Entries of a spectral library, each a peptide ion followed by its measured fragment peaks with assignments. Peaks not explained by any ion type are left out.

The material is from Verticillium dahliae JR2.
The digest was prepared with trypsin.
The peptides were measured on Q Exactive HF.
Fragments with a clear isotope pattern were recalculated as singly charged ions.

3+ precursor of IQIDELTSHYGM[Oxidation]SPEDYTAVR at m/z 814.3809
171.113:5 = internal-AV
175.119:21 = y1
214.155:14 = a2
225.098:7 = internal-SH
225.123:35 = b2-NH3
229.118:6 = internal-ID
242.150:100 = b2
245.077:14 = internal-DE
301.129:5 = internal-HY
340.149:5 = internal-IDE-H2O
345.225:6 = y3
355.235:6 = b3
357.176:4 = internal-QID
358.161:17 = internal-IDE
446.273:8 = y4
471.246:4 = internal-IDEL
609.337:47 = y5
724.364:17 = y6
853.405:8 = y7
865.377:9 = y15++
950.459:53 = y8
1037.491:32 = y9
1177.550:38 = y11-CH4SO
1241.544:33 = y11
1340.613:25 = y12-CH4SO
1404.613:23 = y12
1541.665:20 = y13
1665.749:7 = y15-CH4SO
1778.833:6 = y16-CH4SO
1842.832:7 = y16
1907.885:8 = y17-CH4SO
1953.860:4 = y17-H2O
1971.876:13 = y17
2022.903:18 = y18-CH4SO
2086.901:27 = y18
2135.983:46 = y19-CH4SO
2199.988:53 = y19
ID confidence: 99%

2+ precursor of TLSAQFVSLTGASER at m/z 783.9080
120.081:18 = imm(F)
131.082:9 = internal-SA-CO
159.077:17 = internal-SA
175.119:24 = y1
187.144:80 = a2
197.128:5 = b2-H2O
200.103:20 = internal-AQ
201.124:8 = internal-LS
215.139:40 = b2
216.097:8 = internal-GAS
276.134:5 = internal-QF
284.162:24 = b3-H2O
287.135:22 = y2-NH3
302.171:15 = b3
347.171:5 = internal-AQF
355.199:16 = b4-H2O
391.194:6 = y3
434.203:10 = internal-SAQF
462.229:5 = y4
483.260:6 = b5-H2O
501.266:5 = b5
519.251:24 = y5
620.301:35 = y6
630.323:7 = b6-H2O
733.384:23 = y7
802.399:6 = y8-H2O
820.417:100 = y8
919.485:77 = y9
1066.554:77 = y10
1177.584:6 = y11-NH3
1194.613:30 = y11
1265.652:16 = y12
1352.682:33 = y13
ID confidence: 99%

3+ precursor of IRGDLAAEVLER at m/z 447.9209
102.056:32 = imm(E)
115.087:4 = internal-AA-CO
143.081:2 = internal-AA
158.093:4 = y1-NH3
173.092:20 = internal-AE-CO
175.119:63 = y1
185.165:3 = internal-VL-CO
201.087:28 = internal-AE
201.124:11 = internal-DL-CO
209.126:3 = y3++
213.161:3 = internal-VL
215.140:8 = internal-LE-CO
229.118:3 = internal-DL
243.134:5 = internal-LE
287.136:13 = y2-NH3
300.153:2 = internal-DLA
304.161:36 = y2
400.223:8 = y3-NH3
417.245:89 = y3
425.213:2 = b4-NH3
442.241:63 = b4
516.314:91 = y4
555.326:59 = b5
584.318:3 = b11++
598.367:23 = a6
626.359:100 = b6
645.358:46 = y5
669.407:18 = a7
680.371:4 = b7-NH3
697.400:36 = b7
716.393:38 = y6
798.450:8 = a8
826.441:35 = b8
ID confidence: 99%

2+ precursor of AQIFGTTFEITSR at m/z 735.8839
120.081:9 = imm(F)
159.077:1 = internal-GT
172.108:3 = a2
175.119:5 = y1
183.077:27 = b2-NH3
197.129:1 = internal-IT-H2O
200.103:100 = b2
214.155:3 = internal-QI-CO
215.138:1 = internal-IT
233.165:7 = internal-IF-CO
242.150:3 = internal-QI
261.160:2 = internal-IF
262.151:1 = y2
296.160:1 = b3-NH3
313.187:18 = b3
363.200:5 = y3
476.284:6 = y4
605.326:4 = y5
752.398:6 = y6
853.443:10 = y7
954.488:7 = y8
1011.512:33 = y9
1140.569:3 = y10-H2O
1158.579:46 = y10
1271.659:21 = y11
ID confidence: 99%

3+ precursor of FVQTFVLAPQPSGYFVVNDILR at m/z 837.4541
175.119:10 = y1
185.092:7 = internal-PS
198.124:11 = internal-PQ-CO
212.103:8 = internal-QT-H2O
219.149:18 = a2
224.103:6 = internal-PSG-H2O
226.119:51 = internal-PQ
228.134:4 = internal-VQ
230.114:5 = internal-QT
242.113:7 = internal-PSG
247.144:13 = b2
249.124:5 = internal-TF
283.143:3 = internal-YF-CO
288.203:5 = y2
297.154:5 = internal-APQ
311.138:3 = internal-YF
330.181:5 = internal-TFV-H2O
348.191:10 = internal-TFV
359.172:3 = internal-QTF-H2O
360.228:4 = internal-FVL
375.203:9 = b3
377.181:21 = internal-QTF
401.287:16 = y3
405.176:7 = internal-PSGY
458.242:7 = b4-H2O
459.226:6 = b4-NH3
461.278:2 = internal-TFVL
476.249:14 = b4
516.313:5 = y4
552.248:6 = internal-PSGYF
605.306:7 = b5-H2O
623.321:8 = b5
630.364:12 = y5
651.310:6 = internal-PSGYFV
704.376:5 = b6-H2O
722.392:6 = b6
729.427:45 = y6
828.496:35 = y7
835.461:4 = b7
888.491:6 = b8-H2O
906.508:3 = b8
975.563:44 = y8
1138.633:8 = y9
1195.644:21 = y10
1282.675:8 = y11
1361.705:8 = y12-H2O
1379.730:100 = y12
1604.840:4 = y14
ID confidence: 99%